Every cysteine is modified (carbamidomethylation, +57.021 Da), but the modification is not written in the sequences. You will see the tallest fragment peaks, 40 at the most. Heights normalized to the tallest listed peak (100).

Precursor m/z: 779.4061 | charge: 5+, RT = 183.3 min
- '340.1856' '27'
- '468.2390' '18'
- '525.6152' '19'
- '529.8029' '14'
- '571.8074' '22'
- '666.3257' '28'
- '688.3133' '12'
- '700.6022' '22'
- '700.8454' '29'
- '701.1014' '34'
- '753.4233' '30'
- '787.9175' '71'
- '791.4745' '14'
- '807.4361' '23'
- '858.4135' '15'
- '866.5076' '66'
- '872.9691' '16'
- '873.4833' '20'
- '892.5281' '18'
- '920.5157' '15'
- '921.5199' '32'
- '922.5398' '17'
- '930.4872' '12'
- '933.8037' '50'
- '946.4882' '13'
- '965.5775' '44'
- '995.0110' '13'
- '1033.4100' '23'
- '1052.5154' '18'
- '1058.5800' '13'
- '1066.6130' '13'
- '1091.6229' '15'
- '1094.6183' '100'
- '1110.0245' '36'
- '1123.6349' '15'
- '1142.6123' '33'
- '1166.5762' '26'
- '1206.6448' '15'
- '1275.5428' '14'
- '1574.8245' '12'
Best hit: TTTPRPVIVEPLEQLDDEDGLPEKLAQKNPMYQK, fairly high, 90%
Calculated mass: 3891.9928 Da
Precursor error: +0.3 ppm
Intensity explained: 55%
Bonds covered: 12 of 33
Taxon: Homo sapiens
Residues the ladder does not order: T1-V7, P11-Q14, G20-L21, P22-N29, P30-K34
Ion assignments: {"y5": 666.3257, "y13": 1574.8245, "y13++": 787.9175, "y13+++": 525.6152, "y15++": 872.9691, "y16++": 930.4872, "y17++": 995.0110, "y18++": 1052.5154, "y19++": 1110.0245, "y20++": 1166.5762, "y24+++": 933.8037, "b7": 753.4233, "b8": 866.5076, "b9": 965.5775, "b10": 1094.6183, "internal-EPL": 340.1856}

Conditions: The material is from Homo sapiens. MS/MS fragmentation: HCD.